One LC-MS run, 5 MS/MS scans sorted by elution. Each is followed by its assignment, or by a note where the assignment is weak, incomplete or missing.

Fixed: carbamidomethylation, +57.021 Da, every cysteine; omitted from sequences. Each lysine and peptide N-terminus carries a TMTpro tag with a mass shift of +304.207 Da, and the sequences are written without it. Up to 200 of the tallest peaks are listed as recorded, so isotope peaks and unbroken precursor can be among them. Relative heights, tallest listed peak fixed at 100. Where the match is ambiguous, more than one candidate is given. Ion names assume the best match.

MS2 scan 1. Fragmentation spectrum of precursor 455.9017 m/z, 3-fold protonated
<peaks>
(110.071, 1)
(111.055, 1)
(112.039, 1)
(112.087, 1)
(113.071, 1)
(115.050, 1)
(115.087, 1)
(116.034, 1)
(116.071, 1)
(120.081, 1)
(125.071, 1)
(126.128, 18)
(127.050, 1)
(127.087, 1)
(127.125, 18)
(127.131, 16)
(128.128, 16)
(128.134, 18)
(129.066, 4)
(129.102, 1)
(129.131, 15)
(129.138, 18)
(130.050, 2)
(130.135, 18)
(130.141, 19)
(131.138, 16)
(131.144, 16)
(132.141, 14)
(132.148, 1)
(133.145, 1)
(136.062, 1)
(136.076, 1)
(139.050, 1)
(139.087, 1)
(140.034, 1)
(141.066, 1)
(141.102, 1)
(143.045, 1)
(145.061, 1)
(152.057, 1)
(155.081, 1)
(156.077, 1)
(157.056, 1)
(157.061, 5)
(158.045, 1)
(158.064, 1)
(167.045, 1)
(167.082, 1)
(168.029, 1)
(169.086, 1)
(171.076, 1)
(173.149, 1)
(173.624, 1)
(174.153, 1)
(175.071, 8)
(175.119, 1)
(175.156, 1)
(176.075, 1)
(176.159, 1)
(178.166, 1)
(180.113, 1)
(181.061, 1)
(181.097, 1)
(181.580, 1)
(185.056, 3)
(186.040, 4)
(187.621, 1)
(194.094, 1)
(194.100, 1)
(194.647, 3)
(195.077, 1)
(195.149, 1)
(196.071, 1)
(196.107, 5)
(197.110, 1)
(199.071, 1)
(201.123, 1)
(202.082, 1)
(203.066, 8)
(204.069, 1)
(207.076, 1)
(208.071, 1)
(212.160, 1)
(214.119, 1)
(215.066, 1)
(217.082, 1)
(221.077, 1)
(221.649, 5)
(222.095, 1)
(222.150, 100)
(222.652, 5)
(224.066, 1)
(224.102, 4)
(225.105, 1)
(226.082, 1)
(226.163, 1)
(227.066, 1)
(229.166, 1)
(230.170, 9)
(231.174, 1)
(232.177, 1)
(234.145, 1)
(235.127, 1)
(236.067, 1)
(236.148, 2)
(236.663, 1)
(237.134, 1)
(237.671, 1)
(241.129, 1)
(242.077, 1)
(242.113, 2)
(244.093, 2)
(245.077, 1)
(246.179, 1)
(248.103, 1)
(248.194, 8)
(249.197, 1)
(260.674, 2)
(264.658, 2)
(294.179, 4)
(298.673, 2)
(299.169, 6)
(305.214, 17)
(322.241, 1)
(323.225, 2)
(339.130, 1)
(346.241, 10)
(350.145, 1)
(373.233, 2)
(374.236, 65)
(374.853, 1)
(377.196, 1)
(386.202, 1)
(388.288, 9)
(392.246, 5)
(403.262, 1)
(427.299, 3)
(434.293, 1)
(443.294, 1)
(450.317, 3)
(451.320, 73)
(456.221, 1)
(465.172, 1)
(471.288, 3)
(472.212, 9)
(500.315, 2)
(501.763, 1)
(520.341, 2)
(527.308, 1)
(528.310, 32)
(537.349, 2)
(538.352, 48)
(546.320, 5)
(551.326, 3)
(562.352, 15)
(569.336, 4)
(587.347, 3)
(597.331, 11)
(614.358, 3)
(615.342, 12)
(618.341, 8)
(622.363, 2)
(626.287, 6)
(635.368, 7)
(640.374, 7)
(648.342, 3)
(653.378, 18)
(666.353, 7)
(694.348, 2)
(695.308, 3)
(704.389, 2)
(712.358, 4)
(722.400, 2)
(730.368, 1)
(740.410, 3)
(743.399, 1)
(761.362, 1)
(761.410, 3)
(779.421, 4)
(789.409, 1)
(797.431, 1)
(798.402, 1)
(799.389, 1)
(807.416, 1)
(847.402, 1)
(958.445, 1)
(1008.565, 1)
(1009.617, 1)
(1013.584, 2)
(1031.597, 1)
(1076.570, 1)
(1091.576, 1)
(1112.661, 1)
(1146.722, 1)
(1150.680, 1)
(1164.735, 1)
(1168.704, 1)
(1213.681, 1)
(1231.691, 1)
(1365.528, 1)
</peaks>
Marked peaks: y1 +K = 451.320, y1(2+) = 226.163, y2 +S = 538.352, y3 +D = 653.378, y4 +S = 740.410, y5 +G = 797.431, b1 +S[Phospho] = 472.212, b3 +PG = 626.287, y1-NH3 = 434.293, y2-H2O = 520.341, y2-H2O(2+) = 260.674, y3-H2O = 635.368, y4-H2O = 722.400, y5-H2O = 779.421, b2-H3PO4 = 471.288, b3-H3PO4 = 528.310, b4-H3PO4 = 615.342, b4-H2O = 695.308, b5-H3PO4 = 730.368, internal PGS-H2O = 224.102, internal PGS = 242.113, cleaved tag = 305.214, tag reporter = 126.128, tag reporter = 127.125, tag reporter = 127.131, tag reporter = 128.128, tag reporter = 128.134, tag reporter = 129.131, tag reporter = 129.138, tag reporter = 130.135, tag reporter = 130.141, tag reporter = 131.138, tag reporter = 131.144, tag reporter = 132.141, tag reporter = 132.148, tag reporter = 133.145, internal PGS-H2O+i = 225.105
Possible identities:
#1 S[Phospho]PGSDSK - fair, 75%

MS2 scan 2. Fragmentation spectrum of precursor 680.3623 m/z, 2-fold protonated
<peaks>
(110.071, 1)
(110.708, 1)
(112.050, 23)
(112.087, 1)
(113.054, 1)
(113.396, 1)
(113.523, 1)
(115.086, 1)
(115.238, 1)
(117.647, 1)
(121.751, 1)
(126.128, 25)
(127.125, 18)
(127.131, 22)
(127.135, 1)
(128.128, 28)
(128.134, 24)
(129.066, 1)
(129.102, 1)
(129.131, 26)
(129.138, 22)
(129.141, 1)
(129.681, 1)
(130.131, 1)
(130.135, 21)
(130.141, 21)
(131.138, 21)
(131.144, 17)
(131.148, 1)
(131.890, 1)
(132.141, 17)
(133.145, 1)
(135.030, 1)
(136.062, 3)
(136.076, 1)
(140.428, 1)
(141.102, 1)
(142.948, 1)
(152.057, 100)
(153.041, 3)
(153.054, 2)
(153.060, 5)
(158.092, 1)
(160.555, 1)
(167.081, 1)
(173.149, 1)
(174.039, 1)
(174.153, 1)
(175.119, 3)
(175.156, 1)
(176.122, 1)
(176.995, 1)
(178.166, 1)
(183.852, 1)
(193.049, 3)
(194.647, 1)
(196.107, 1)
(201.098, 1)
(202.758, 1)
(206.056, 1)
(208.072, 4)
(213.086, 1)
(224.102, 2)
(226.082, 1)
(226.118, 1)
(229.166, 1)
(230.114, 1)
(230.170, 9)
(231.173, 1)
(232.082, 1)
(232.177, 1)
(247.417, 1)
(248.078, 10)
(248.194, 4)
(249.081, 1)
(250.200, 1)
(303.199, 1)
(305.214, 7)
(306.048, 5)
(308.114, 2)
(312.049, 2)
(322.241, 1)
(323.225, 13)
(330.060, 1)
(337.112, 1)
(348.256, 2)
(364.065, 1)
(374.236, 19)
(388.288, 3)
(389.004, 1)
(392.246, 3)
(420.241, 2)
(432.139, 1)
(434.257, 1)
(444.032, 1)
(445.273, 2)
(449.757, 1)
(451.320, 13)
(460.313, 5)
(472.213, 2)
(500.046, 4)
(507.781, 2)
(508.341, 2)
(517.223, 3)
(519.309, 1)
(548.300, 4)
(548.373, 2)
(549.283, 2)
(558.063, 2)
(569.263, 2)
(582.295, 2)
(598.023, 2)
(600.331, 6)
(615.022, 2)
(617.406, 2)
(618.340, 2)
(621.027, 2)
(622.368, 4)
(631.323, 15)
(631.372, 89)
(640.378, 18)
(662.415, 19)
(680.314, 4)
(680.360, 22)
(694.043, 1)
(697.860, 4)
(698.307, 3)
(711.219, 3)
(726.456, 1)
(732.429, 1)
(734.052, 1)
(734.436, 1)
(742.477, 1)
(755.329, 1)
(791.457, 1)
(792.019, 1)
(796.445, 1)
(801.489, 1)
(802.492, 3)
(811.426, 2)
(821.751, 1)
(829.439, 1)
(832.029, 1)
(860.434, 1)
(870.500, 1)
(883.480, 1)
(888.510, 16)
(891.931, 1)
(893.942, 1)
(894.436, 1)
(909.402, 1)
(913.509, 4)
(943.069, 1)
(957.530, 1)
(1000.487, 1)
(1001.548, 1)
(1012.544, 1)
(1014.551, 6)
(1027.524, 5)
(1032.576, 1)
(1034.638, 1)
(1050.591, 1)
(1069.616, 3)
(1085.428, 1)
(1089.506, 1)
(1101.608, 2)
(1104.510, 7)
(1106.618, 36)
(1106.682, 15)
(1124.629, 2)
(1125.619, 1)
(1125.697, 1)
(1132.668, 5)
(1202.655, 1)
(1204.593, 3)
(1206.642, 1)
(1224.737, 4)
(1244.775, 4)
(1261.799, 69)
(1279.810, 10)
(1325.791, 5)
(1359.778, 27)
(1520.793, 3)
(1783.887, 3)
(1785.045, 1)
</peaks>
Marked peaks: y1 +K = 451.320, y2 +G = 508.341, y4 +GP = 662.415, y5 +E = 791.457, y6 +P = 888.510, b1 +S[Phospho] = 472.213, b2 +P = 569.263, b3 +E = 698.307, b4 +G = 755.329, b6 +PG = 909.402, y6-H2O = 870.500, b3-H3PO4 = 600.331, b6-H3PO4 = 811.426, parent-H3PO4(2+) = 631.372, parent(2+) = 680.360, cleaved tag = 305.214, tag reporter = 126.128, tag reporter = 127.125, tag reporter = 127.131, tag reporter = 127.135, tag reporter = 128.128, tag reporter = 128.134, tag reporter = 129.131, tag reporter = 129.138, tag reporter = 129.141, tag reporter = 130.131, tag reporter = 130.135, tag reporter = 130.141, tag reporter = 131.138, tag reporter = 131.144, tag reporter = 131.148, tag reporter = 132.141, tag reporter = 133.145
Possible identities:
#1 S[Phospho]PEGPGK - fair, 65%

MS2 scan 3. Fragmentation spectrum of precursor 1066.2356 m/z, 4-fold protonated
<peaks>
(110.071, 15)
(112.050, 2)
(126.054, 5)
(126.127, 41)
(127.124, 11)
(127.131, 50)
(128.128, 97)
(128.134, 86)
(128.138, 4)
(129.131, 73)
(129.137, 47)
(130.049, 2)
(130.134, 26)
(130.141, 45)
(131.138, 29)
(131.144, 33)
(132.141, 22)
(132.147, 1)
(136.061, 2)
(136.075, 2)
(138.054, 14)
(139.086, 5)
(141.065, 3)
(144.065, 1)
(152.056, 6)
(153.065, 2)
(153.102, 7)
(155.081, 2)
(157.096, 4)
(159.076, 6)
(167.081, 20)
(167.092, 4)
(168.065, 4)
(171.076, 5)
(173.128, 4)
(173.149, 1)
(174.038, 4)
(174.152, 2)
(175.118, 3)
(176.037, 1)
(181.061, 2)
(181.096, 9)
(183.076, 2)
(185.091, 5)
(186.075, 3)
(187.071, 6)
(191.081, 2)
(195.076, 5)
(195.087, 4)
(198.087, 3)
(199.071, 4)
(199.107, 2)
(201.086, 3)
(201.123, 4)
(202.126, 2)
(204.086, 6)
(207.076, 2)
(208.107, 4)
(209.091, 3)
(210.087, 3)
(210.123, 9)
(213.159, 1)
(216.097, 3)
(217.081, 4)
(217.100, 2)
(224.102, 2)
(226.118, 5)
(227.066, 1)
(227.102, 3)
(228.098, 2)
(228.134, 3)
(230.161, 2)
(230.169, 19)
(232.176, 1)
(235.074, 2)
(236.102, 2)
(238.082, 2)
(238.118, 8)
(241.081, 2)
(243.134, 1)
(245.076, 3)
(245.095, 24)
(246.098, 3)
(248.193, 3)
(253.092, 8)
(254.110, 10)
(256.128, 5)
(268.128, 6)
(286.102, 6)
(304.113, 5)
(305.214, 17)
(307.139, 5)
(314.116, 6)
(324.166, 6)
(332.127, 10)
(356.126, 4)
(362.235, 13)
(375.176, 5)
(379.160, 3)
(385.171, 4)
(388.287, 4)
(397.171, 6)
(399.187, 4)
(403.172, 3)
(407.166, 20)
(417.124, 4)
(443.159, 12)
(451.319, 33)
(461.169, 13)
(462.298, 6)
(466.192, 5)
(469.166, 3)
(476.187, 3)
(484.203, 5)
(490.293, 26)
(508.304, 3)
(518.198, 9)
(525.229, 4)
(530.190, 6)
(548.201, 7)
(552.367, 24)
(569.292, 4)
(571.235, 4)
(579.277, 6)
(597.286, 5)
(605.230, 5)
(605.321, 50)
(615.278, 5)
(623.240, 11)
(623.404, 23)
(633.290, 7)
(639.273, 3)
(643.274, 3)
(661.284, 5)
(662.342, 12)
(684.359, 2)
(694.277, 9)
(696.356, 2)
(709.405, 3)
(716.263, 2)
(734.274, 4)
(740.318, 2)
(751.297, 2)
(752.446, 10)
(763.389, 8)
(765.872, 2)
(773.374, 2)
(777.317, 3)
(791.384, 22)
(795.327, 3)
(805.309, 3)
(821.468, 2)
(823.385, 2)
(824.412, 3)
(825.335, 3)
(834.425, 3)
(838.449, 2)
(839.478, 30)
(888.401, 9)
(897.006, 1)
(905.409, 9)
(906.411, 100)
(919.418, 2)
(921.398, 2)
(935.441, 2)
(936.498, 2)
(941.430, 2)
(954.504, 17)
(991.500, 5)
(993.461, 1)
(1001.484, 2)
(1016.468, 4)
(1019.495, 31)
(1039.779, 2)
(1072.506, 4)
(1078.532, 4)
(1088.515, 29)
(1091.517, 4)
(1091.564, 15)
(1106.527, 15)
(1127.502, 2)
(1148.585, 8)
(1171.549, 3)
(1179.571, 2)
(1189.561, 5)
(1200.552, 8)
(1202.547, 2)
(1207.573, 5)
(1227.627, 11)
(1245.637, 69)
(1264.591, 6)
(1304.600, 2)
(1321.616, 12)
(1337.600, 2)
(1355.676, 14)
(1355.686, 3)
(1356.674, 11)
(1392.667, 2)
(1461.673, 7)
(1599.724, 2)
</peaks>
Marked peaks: y1 +K = 451.319, y2 +T = 552.367, y3 +A = 623.404, y4 +E = 752.446, y5 +S = 839.478, y6 +D = 954.504, y7 +H = 1091.564, y8 +G = 1148.585, y9 +P = 1245.637, b1 +G = 362.235, b2 +Q = 490.293, b3 +N[Deamidated] = 605.321, b4 +G = 662.342, b5 +E = 791.384, b6 +D = 906.411, b7 +L = 1019.495, b8 +S = 1106.527, b9 +T = 1207.573, b10 +G = 1264.591, b11 +G = 1321.616, y5-H2O = 821.468, y6-H2O = 936.498, y9-H2O = 1227.627, y10-H2O = 1355.676, b5-H2O = 773.374, b6-H2O = 888.401, b7-H2O = 1001.484, b8-H2O = 1088.515, b9-H2O = 1189.561, b11-NH3 = 1304.600, b13-H2O = 1461.673, a2 = 462.298, a5 = 763.389, a7 = 991.500, a8 = 1078.532, a9 = 1179.571, internal TG-H2O = 141.065, internal PG = 155.081, internal SP-CO = 157.096, internal TG = 159.076, internal SP-H2O = 167.081, internal GH-CO = 167.092, internal LS-CO = 173.128, internal AE-H2O = 183.076, internal SP = 185.091, internal GE = 187.071, internal GH = 195.087, internal TGG-H2O = 198.087, internal ES-H2O = 199.071, internal EP-CO = 199.107, internal AE = 201.086, internal LS = 201.123, internal EP-H2O = 209.091, internal LV = 213.159, internal TGG = 216.097, internal ES = 217.081, internal PM[Oxidation]-CO = 217.100, internal QP = 226.118, internal ED-H2O = 227.066, internal EP = 227.102, internal VQ = 228.134, internal ASP-H2O = 238.118, internal ED = 245.076, internal PM[Oxidation] = 245.095, internal HD = 253.092, internal ASP = 256.128, internal PSAE = 385.171, internal PGHD = 407.166, internal N[Deamidated]GED = 417.124, internal HDSE = 469.166, internal PSAEGE = 571.235, internal PGHDSE = 623.240, imm. H = 110.071, cleaved tag = 305.214, tag reporter = 126.127, tag reporter = 127.124, tag reporter = 127.131, tag reporter = 128.128, tag reporter = 128.134, tag reporter = 128.138, tag reporter = 129.131, tag reporter = 129.137, tag reporter = 130.134, tag reporter = 130.141, tag reporter = 131.138, tag reporter = 131.144, tag reporter = 132.141, tag reporter = 132.147, internal PM[Oxidation]+i = 246.098, y10-H2O+i = 1356.674
Possible identities:
#1 GQN[Deamidated]GEDLSTGGASPSAEGEPM[Oxidation]S[Phospho]ESLVQPGHDSEATK - good, 90%

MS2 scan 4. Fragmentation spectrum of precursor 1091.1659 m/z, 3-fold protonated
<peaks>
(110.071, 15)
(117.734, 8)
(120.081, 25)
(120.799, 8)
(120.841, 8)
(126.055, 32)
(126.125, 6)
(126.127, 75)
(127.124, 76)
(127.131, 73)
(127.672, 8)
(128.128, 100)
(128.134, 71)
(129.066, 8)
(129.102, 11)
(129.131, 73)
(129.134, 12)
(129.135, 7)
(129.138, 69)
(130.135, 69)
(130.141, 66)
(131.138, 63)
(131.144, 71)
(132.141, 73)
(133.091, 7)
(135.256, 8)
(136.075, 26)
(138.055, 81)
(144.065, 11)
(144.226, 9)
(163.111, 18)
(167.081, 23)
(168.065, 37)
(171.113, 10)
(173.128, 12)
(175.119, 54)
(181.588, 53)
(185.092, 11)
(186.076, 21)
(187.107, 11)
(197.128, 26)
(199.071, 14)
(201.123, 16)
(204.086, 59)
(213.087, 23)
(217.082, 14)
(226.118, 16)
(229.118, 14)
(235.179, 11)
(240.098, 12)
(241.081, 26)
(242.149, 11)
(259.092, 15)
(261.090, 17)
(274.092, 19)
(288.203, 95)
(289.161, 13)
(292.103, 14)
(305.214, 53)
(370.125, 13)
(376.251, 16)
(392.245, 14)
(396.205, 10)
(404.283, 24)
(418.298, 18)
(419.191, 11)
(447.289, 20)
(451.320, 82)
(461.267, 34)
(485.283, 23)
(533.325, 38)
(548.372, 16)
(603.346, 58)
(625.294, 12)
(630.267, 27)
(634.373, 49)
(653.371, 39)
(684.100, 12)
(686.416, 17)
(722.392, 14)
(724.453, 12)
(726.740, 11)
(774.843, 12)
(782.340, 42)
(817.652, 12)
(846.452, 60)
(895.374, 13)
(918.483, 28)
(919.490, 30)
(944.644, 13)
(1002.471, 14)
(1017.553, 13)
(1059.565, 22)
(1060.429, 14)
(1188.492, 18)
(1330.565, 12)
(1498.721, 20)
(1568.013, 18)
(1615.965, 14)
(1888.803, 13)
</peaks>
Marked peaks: y1 +R = 175.119, y2 +L = 288.203, y5 +SLD = 603.346, y8 +SLD = 918.483, y9 +V = 1017.553, b1 +S = 392.245, b7 = 1060.429, b8 +Q = 1188.492, b10 +AA = 1330.565, b2-H3PO4 = 461.267, b5-H2O = 782.340, internal ALG = 242.149, imm. Y = 136.075, cleaved tag = 305.214, tag reporter = 126.125, tag reporter = 126.127, tag reporter = 127.124, tag reporter = 127.131, tag reporter = 128.128, tag reporter = 128.134, tag reporter = 129.131, tag reporter = 129.134, tag reporter = 129.135, tag reporter = 129.138, tag reporter = 130.135, tag reporter = 130.141, tag reporter = 131.138, tag reporter = 131.144, tag reporter = 132.141, y8+i = 919.490
Possible identities:
#1 SS[Phospho]PGSMEQAALGDSAGYMEVSLDSLDLR isolated at M+1 - good, 90%

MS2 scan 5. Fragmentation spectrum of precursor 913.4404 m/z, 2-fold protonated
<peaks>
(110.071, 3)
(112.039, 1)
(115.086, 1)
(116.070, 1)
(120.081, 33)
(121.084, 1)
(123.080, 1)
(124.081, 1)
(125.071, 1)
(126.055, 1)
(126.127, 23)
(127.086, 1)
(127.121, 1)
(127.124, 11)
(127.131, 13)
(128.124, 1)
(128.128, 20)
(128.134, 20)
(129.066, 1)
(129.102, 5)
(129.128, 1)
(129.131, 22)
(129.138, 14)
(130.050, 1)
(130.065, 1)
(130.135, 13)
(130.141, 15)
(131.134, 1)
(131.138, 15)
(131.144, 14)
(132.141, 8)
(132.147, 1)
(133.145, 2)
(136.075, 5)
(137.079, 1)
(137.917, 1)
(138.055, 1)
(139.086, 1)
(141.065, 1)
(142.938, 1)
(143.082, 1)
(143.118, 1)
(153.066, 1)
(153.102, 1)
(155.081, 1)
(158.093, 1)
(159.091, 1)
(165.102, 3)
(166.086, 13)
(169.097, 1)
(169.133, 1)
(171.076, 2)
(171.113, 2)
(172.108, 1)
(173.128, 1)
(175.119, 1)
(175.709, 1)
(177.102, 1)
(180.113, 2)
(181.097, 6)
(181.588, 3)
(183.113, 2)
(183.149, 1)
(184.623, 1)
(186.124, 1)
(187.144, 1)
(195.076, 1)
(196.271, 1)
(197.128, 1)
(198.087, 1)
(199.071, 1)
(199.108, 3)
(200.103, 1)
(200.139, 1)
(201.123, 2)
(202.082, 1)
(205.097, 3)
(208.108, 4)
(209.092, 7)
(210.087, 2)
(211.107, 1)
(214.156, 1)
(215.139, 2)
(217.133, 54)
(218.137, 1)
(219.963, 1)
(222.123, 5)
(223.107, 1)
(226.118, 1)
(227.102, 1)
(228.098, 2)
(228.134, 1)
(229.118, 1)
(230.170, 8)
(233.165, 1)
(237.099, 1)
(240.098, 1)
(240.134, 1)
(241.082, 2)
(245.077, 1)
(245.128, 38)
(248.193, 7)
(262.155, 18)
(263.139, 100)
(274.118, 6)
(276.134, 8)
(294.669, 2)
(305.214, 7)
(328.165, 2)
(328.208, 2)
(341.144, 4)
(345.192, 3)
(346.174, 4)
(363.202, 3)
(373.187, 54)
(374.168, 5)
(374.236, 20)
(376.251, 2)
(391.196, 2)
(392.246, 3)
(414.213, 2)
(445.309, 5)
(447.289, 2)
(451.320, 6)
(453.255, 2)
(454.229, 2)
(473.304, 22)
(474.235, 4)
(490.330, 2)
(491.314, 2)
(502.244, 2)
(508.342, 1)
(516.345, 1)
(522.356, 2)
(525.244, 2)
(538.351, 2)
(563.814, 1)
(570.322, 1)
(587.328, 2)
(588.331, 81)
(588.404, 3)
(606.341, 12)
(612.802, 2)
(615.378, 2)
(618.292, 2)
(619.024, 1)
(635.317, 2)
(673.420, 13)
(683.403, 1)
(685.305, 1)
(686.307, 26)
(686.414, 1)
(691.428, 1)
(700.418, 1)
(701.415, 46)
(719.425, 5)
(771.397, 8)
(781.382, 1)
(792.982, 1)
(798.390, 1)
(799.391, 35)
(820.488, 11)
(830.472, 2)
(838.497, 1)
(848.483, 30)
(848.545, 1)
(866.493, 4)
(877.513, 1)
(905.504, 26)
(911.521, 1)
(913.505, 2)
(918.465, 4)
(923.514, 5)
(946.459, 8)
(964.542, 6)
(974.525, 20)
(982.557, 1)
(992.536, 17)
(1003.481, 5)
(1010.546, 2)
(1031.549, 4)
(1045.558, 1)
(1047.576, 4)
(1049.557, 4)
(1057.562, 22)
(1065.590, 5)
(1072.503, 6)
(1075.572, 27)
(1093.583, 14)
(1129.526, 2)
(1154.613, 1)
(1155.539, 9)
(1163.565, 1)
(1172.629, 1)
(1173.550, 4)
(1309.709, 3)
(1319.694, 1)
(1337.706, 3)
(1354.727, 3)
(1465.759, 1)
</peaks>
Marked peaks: y1 +F = 166.086, y2 +P = 263.139, y3 +Q = 391.196, y5 +PF = 635.317, b3 +S[Phospho]VD = 686.307, b4 +I = 799.391, b5 +F = 946.459, b6 +G = 1003.481, y2-H2O = 245.128, y3-H2O = 373.187, y3-NH3 = 374.168, y5-NH3 = 618.292, b2-H3PO4 = 473.304, b3-H3PO4 = 588.331, b4-H3PO4 = 701.415, b4-H2O = 781.382, b5-H3PO4 = 848.483, b6-H3PO4 = 905.504, b7-H3PO4 = 992.536, b7-H2O = 1072.503, b8-H3PO4 = 1093.583, b8-H2O = 1173.550, b10-H3PO4 = 1337.706, b11-H3PO4 = 1465.759, a4 = 771.397, a5 = 918.465, internal TP-CO = 171.113, internal FG-CO = 177.102, internal TP-H2O = 181.097, internal TP = 199.108, internal DI-CO = 201.123, internal FG = 205.097, internal QP = 226.118, internal DI = 229.118, internal FQ = 276.134, internal TPF-H2O = 328.165, internal TPF = 346.174, internal TPFQ = 474.235, imm. F = 120.081, cleaved tag = 305.214, tag reporter = 126.127, tag reporter = 127.121, tag reporter = 127.124, tag reporter = 127.131, tag reporter = 128.124, tag reporter = 128.128, tag reporter = 128.134, tag reporter = 129.128, tag reporter = 129.131, tag reporter = 129.138, tag reporter = 130.135, tag reporter = 130.141, tag reporter = 131.134, tag reporter = 131.138, tag reporter = 131.144, tag reporter = 132.141, tag reporter = 132.147, tag reporter = 133.145, imm. F+i = 121.084
Possible identities:
#1 S[Phospho]VDIFGSTPFQPF - firm, 99%

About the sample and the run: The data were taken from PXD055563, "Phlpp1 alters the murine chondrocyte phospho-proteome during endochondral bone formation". Species sampled: Mus musculus. The study asks whether the phosphatases Phlpp1 and Phlpp2 regulate endochondral ossification and how their loss changes chondrocyte signaling. Chondrocytes from wild type, Phlpp1-/-, Phlpp2-/- and Phlpp1/2 double knockout mice were profiled by TMTpro-multiplexed total and phospho-proteomics, alongside transcriptomics. The sample: material: chondrocytes; extract: phosphopeptide enriched (Fe-NTA); fraction: 02. The peptides result from digestion with trypsin. MS used: Orbitrap Fusion Lumos.